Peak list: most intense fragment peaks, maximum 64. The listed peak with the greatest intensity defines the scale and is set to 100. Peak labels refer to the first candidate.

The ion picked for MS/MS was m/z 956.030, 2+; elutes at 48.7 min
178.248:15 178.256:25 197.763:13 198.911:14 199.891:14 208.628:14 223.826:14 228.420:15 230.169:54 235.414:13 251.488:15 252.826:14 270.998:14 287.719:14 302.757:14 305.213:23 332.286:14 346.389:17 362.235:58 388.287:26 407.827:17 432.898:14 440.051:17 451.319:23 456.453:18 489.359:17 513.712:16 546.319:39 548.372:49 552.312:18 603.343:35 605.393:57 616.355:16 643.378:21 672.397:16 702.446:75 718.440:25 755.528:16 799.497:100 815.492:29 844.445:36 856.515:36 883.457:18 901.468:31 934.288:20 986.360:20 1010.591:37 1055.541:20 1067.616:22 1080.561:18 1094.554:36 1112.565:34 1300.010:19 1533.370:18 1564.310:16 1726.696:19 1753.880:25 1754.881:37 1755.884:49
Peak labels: 451.32 y1 +K(tmtpro), 548.37 y2 +P, 605.39 y3 +G, 702.45 y4 +P, 799.50 y5 +P, 856.52 y6 +G, 1010.59 y8 +PG, 1067.62 y9 +G, 362.24 b1 +(tmtpro)-G, 546.32 b3 +PS, 603.34 b4 +G, 844.45 b6 +P(ox)Q, 901.47 b7 +G, 1055.54 b9 +PG, 1112.57 b10 +G, 883.46 b7-H2O, 1094.55 b10-H2O, 305.21 cleaved tag
Proposed peptides:
1. (tmtpro)-GPSGP(ox)QGPGGPPGPK(tmtpro), medium
Precursor neutral mass: 1910.045 Da

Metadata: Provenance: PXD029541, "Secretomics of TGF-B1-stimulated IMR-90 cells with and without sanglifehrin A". Sample organism: Homo sapiens. Enzyme: trypsin.